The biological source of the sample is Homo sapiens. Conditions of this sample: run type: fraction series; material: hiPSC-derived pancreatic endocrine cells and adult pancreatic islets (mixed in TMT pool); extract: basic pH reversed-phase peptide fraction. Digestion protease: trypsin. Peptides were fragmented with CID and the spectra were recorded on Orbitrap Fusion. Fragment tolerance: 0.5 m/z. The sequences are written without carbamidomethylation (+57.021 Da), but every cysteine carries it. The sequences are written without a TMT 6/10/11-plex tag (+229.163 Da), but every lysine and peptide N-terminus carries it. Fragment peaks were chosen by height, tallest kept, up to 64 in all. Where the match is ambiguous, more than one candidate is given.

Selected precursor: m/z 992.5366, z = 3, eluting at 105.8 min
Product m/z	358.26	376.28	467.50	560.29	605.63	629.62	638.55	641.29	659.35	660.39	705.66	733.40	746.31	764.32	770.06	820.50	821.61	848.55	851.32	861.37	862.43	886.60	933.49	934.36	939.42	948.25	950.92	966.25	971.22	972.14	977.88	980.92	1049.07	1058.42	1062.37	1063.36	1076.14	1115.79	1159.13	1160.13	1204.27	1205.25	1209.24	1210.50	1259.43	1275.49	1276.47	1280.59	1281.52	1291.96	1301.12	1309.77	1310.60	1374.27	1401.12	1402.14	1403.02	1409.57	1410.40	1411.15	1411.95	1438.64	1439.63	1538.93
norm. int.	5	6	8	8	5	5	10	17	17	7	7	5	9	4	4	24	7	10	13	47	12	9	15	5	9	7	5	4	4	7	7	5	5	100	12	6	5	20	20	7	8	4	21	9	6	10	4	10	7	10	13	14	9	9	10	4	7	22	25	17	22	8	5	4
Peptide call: QTTVSN[Deamidated]SQQAYQEAFEISKK (95%)
Modified residues: deamidation on N6
Chemical formula: C122[13C]12H214N29[15N]3O43
Monoisotopic mass: 2974.5856 Da
Mass error: +0.8 ppm
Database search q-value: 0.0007
Source protein: 14-3-3 protein beta/alpha (YWHAB, P31946)
Observed mass: 2974.588 Da
Order taken from the database: S7-Q9, A14-F15
What each peak is: 376.28 -> y1 | 467.50 -> y4²⁺ | 560.29 -> b3 | 638.55 -> b10²⁺ | 641.29 -> b4-H2O or y7²⁺ | 659.35 -> b4 | 660.39 -> b4 M+1 | 733.40 -> y2 | 746.31 -> b5 | 820.50 -> y3 | 821.61 -> y3 M+1 | 848.55 -> b13²⁺ | 851.32 -> y10²⁺ | 861.37 -> b6 | 862.43 -> b6 M+1 | 886.60 -> y11²⁺ | 933.49 -> y4 | 934.36 -> y4 M+1 | 1049.07 -> y14-H2O²⁺ | 1058.42 -> y14²⁺ or b8-H2O | 1062.37 -> y5 | 1063.36 -> y5 M+1 | 1115.79 -> y15²⁺ | 1159.13 -> y16²⁺ | 1204.27 -> b9 | 1205.25 -> b9 M+1 | 1275.49 -> b10 | 1276.47 -> b10 M+1 | 1280.59 -> y7 | 1281.52 -> y7 M+1 | 1291.96 -> b19-H2O²⁺ or b19-NH3²⁺ | 1309.77 -> y19²⁺ | 1409.57 -> y8 | 1438.64 -> b11 | 1439.63 -> b11 M+1